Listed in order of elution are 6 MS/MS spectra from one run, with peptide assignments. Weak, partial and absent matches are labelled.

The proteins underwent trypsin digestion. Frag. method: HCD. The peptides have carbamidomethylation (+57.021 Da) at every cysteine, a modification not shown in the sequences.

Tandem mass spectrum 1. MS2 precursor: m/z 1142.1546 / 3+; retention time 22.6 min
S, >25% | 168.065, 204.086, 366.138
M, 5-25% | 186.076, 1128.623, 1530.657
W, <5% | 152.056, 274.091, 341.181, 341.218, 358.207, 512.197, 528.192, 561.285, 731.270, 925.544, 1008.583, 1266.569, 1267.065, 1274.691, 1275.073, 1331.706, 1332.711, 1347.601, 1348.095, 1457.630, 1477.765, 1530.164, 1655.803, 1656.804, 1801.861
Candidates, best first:
* LLNINPN(+2498.90)K (fairly high, 90%)
PTMs: an N-glycan of composition HexNAc6Hex7Fuc1 on N7 | Molecular formula: C137H230N18O81 | Mass error: -0.4 ppm | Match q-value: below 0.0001 | Residues whose order the peaks leave open: L1-N3, I4-N5, P6-K8
Peaks accounted for: 366.138: HexHexNAc oxonium | 168.065: HexNAc-2H2O oxonium | 204.086: HexNAc oxonium | 186.076: HexNAc-H2O oxonium | 1128.623: Y1+ | 1274.691: Y1+Fuc+ | 925.544: Y0+ | 528.192: Hex2HexNAc oxonium | 341.181: y3-NH3+ | 358.207: y3+ | 1656.804: Y4+ M+1 | 341.218: b3+ | 512.197: HexHexNAcFuc oxonium | 1332.711: Y2+ M+1 | 1655.803: Y4+ | 1331.706: Y2+ | 1477.765: Y2+Fuc+

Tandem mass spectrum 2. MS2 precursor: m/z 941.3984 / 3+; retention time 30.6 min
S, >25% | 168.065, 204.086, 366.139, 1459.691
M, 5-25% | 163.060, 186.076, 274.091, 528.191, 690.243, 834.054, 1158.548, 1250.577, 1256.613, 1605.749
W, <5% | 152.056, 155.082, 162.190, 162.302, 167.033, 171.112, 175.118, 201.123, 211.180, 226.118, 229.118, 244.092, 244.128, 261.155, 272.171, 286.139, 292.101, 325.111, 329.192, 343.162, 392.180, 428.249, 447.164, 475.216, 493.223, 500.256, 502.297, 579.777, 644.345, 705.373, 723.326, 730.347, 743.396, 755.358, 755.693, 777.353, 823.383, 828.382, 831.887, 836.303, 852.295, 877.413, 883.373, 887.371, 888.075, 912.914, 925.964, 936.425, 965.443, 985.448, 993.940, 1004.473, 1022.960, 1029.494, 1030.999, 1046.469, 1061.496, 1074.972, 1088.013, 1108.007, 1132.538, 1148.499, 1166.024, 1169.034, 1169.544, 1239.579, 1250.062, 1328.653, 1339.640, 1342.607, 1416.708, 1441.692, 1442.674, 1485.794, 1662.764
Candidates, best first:
* DIYTFDGALNK with an N-glycan of about 1566 Da, composition not settled (fairly high, 90%)
Peaks accounted for: 204.086: HexNAc oxonium | 168.065: HexNAc-2H2O oxonium | 366.139: HexHexNAc oxonium | 1459.691: Y1+ | 186.076: HexNAc-H2O oxonium | 528.191: Hex2HexNAc oxonium | 1256.613: Y0+ | 1605.749: Y1+Fuc+ | 201.123: a2+ | 912.914: Y3++ | 993.940: Y4++ | 1074.972: Y5++ | 831.887: Y2++ | 229.118: b2+ | 261.155: y2+ | 428.249: y4-NH3+ | 883.373: b8+ | 493.223: b4+ | 244.092: int(DGA) | 1662.764: Y2+ | 392.180: b3+ | 730.347: Y1++ | 475.216: b4-H2O+ | 502.297: y5+ | 244.128: y2-NH3+

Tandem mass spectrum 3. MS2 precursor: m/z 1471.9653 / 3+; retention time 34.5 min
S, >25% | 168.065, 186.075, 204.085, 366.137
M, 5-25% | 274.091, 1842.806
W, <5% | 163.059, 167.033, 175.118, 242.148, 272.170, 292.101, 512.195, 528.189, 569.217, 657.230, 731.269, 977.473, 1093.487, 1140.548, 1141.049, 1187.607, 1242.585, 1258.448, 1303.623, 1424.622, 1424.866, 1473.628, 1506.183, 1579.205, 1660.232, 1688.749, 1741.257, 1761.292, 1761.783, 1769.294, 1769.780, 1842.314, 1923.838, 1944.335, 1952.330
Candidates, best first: none found

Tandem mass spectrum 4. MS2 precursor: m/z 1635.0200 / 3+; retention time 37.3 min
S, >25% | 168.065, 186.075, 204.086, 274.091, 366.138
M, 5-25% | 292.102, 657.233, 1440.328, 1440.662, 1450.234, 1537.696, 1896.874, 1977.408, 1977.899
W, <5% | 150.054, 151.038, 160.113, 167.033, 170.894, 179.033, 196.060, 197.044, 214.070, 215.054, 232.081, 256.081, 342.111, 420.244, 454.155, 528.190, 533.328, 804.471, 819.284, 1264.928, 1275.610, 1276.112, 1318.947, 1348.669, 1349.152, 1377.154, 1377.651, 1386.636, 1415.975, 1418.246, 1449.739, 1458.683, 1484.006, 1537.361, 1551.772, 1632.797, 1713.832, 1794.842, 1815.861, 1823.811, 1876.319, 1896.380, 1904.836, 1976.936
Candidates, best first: no confident match

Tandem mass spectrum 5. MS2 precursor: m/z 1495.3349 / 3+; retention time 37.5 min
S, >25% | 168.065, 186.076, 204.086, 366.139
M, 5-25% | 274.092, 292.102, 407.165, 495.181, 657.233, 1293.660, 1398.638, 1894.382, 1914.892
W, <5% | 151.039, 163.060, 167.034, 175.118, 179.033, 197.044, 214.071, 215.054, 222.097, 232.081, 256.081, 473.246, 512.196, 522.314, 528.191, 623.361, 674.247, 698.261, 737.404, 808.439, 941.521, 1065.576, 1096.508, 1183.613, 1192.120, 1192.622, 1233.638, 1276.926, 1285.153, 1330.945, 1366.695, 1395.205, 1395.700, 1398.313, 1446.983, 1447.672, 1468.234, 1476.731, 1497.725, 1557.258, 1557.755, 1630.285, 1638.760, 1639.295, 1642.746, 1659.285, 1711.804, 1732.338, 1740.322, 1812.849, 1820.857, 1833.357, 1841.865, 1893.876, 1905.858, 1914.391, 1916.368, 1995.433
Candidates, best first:
* LGLSFNSISAVDN(+2100.76)GSLANTPHLR (fairly high, 90%)
PTMs: an N-glycan of composition HexNAc5Hex4Fuc1NeuAc1 on N13 | Molecular formula: C184H299N37O91 | Mass error: -1.7 ppm | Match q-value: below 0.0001 | Residues whose order the peaks leave open: L1-N13, G14-L16, P20-L22
Peaks accounted for: 204.086: HexNAc oxonium | 366.139: HexHexNAc oxonium | 168.065: HexNAc-2H2O oxonium | 186.076: HexNAc-H2O oxonium | 274.092: NeuAc-H2O oxonium | 292.102: NeuAc oxonium | 657.233: HexHexNAcNeuAc oxonium | 1293.660: Y1++ | 528.191: Hex2HexNAc oxonium | 522.314: y4+ | 1366.695: Y1+Fuc++ | 512.196: HexHexNAcFuc oxonium | 1557.755: Y4++ M+1 | 1395.700: Y2++ M+1 | 1192.622: Y0++ M+1 | 808.439: y7+ | 175.118: y1+ | 1065.576: y10+ | 737.404: y6+ | 1395.205: Y2++ | 1192.120: Y0++ | 1468.234: Y2+Fuc++ | 1557.258: Y4++ | 623.361: y5+

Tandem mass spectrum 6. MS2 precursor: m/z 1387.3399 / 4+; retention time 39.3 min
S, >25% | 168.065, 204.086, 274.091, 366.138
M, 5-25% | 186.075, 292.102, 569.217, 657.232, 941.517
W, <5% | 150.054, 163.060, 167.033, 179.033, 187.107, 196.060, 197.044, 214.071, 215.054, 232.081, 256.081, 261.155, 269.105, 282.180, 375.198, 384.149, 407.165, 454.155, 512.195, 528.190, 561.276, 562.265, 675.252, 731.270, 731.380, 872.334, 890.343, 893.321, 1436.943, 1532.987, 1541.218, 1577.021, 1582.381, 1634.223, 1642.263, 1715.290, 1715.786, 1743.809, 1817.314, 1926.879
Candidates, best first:
* MHYDQSQPPYYN(+2465.89)VTAMNVPIAVWNGGK (fairly high, 90%)
PTMs: an N-glycan of composition HexNAc6Hex5Fuc1NeuAc1 on N12 | Molecular formula: C234H357N43O107S2 | Mass error: +0.9 ppm | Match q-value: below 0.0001 | Residues whose order the peaks leave open: M1-H2, Y3-Q5, S6-Q7, P8-V18, P19-I20, A21-V22, G25-K27
Peaks accounted for: 204.086: HexNAc oxonium | 366.138: HexHexNAc oxonium | 168.065: HexNAc-2H2O oxonium | 274.091: NeuAc-H2O oxonium | 186.075: HexNAc-H2O oxonium | 657.232: HexHexNAcNeuAc oxonium | 292.102: NeuAc oxonium | 941.517: y9+ | 1642.263: Y1++ | 890.343: b7+ | 1715.786: Y1+Fuc++ M+1 | 528.190: Hex2HexNAc oxonium | 561.276: y5+ | 872.334: b7-H2O+ | 269.105: b2+ | 375.198: y4+ | 731.380: y7+ | 1743.809: Y2++ | 1715.290: Y1+Fuc++ | 512.195: HexHexNAcFuc oxonium | 261.155: y3+ | 675.252: b5+ | 187.107: y2-NH3+ | 282.180: int(PIA)